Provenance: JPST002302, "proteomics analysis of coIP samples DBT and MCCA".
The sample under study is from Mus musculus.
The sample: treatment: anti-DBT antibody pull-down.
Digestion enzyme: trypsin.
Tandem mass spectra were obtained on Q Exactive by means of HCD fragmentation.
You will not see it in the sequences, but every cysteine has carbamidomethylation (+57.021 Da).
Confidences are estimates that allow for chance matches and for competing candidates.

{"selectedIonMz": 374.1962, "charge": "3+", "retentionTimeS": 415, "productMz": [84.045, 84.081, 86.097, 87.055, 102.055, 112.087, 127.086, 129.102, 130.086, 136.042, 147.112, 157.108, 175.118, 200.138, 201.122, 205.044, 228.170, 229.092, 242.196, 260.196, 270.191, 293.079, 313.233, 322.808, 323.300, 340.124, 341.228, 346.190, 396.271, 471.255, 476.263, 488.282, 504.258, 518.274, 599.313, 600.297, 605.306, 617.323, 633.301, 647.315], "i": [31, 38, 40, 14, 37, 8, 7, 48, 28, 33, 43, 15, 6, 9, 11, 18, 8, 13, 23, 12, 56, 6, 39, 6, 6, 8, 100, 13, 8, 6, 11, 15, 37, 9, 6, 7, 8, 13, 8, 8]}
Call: RLAM[Dioxidation]ENNIK (good)
Modifications: dioxidation on M4; Molecular formula: C45H81N15O16S; Theoretical neutral mass: 1119.5706 Da; Error: -3.4 ppm; Share of listed intensity explained: 81%; Bond coverage: 6 of 8; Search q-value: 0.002; Source protein: Lipoamide acyltransferase component of branched-chain alpha-keto acid dehydrogenase complex, mitochondrial (Dbt, P53395); Position in protein: 179-187; Observed mass: 1119.567 Da; Order taken from the database: R1-L2
Interpreted peaks: 84.045 = imm(E-H2O); 84.081 = imm(K-NH3); 86.097 = imm(L/I); 87.055 = imm(N); 102.055 = imm(E); 112.087 = imm(R-NH3); 127.086 = b2-NH3²⁺; 129.102 = y1-H2O; 130.086 = y1-NH3; 147.112 = y1; 229.092 = internal NN; 242.196 = a2; 260.196 = y2; 270.191 = b2; 293.079 = internal M[Dioxidation]E; 313.233 = a3; 341.228 = b3; 471.255 = y4-NH3; 476.263 = a4; 488.282 = y4; 504.258 = b4; 599.313 = y5-H2O; 600.297 = y5-NH3; 605.306 = a5; 617.323 = y5; 633.301 = b5